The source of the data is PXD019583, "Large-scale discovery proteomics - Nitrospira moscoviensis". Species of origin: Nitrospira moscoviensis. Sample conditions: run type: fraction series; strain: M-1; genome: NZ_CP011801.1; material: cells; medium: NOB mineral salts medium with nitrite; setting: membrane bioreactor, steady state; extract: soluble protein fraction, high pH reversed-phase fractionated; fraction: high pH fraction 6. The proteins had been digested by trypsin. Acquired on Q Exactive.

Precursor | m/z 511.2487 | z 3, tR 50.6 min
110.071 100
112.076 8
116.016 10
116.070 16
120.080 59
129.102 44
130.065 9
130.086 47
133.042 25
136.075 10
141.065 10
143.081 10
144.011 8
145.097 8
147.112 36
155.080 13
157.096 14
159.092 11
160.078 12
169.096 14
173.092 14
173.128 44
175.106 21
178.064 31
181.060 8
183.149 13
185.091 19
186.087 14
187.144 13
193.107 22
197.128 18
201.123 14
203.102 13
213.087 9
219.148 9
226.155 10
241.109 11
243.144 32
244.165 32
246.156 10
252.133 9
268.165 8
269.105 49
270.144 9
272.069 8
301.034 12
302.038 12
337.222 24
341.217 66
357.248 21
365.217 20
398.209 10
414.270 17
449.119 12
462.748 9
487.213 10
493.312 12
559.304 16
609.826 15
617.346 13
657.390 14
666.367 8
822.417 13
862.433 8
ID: C[Carbamidomethyl]QATFHVEFAPPK 90%
Modifications: carbamidomethylation on C1 | Molecular formula: C70H102N18O19S | Calculated mass: 1530.7289 Da | Precursor mass error: -3.0 ppm | Intensity explained: 37% | Cleavages seen: 5 of 12 | Source protein: Adenylate kinase (adk, A0A0K2G9N7) | Location: 133-145 | Taxon: Nitrospira moscoviensis | Precursor neutral mass: 1530.724 Da | Residues the ladder does not order: C1-F5, H6-E8, F9-A10
Peak identities:
110.071 100 imm(H)
112.076 8 n/a
116.016 10 n/a
116.070 16 n/a
120.080 59 imm(F)
129.102 44 y1-H2O
130.065 9 n/a
130.086 47 y1-NH3
133.042 25 a1
136.075 10 n/a
141.065 10 n/a
143.081 10 n/a
144.011 8 n/a
145.097 8 n/a
147.112 36 y1
155.080 13 n/a
157.096 14 n/a
159.092 11 n/a
160.078 12 n/a
169.096 14 n/a
173.092 14 n/a
173.128 44 n/a
175.106 21 n/a
178.064 31 n/a
181.060 8 n/a
183.149 13 n/a
185.091 19 n/a
186.087 14 n/a
187.144 13 n/a
193.107 22 n/a
197.128 18 n/a
201.123 14 n/a
203.102 13 n/a
213.087 9 n/a
219.148 9 n/a
226.155 10 y2-H2O
241.109 11 n/a
243.144 32 n/a
244.165 32 y2
246.156 10 n/a
252.133 9 n/a
268.165 8 n/a
269.105 49 n/a
270.144 9 n/a
272.069 8 b2-NH3
301.034 12 n/a
302.038 12 n/a
337.222 24 n/a
341.217 66 y3
357.248 21 n/a
365.217 20 n/a
398.209 10 n/a
414.270 17 n/a
449.119 12 n/a
462.748 9 y8 2+
487.213 10 b8 2+
493.312 12 n/a
559.304 16 n/a
609.826 15 n/a
617.346 13 n/a
657.390 14 n/a
666.367 8 n/a
822.417 13 n/a
862.433 8 n/a